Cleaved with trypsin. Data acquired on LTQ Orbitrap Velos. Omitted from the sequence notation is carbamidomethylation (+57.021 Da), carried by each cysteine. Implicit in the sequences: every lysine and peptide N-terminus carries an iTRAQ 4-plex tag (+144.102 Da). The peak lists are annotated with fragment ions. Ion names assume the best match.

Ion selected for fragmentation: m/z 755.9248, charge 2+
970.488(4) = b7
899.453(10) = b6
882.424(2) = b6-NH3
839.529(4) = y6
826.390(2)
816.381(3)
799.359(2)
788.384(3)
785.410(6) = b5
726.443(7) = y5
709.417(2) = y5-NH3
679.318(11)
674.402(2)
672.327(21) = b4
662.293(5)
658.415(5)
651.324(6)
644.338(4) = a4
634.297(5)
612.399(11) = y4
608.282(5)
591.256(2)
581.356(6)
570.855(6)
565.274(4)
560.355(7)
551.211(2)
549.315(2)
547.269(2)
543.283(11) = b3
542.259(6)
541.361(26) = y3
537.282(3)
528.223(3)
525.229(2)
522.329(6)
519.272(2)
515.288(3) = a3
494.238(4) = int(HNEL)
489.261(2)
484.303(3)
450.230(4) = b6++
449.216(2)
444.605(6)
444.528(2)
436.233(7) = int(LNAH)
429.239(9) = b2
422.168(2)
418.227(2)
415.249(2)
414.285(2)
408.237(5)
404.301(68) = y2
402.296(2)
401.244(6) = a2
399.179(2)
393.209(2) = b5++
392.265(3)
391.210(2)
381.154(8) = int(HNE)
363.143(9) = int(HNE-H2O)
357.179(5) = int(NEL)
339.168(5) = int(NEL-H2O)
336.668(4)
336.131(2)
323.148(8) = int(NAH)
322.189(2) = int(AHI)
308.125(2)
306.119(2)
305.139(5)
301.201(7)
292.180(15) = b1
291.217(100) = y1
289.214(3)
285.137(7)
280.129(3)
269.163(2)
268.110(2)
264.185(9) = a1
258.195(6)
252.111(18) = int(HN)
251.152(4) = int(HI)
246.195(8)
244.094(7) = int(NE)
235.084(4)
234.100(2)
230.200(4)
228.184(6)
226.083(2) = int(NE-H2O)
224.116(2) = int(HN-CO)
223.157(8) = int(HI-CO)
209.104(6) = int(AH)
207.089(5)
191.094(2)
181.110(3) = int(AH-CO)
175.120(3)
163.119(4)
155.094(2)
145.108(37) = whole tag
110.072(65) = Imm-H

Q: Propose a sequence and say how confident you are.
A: FHNELNAHIK
Chance of being right: 0.99

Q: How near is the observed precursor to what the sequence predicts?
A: The calculated m/z is 755.9221, so the error is +3.6 ppm.

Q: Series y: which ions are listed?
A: y1, y2, y3, y4, y5 and y6.

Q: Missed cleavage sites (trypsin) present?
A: Zero.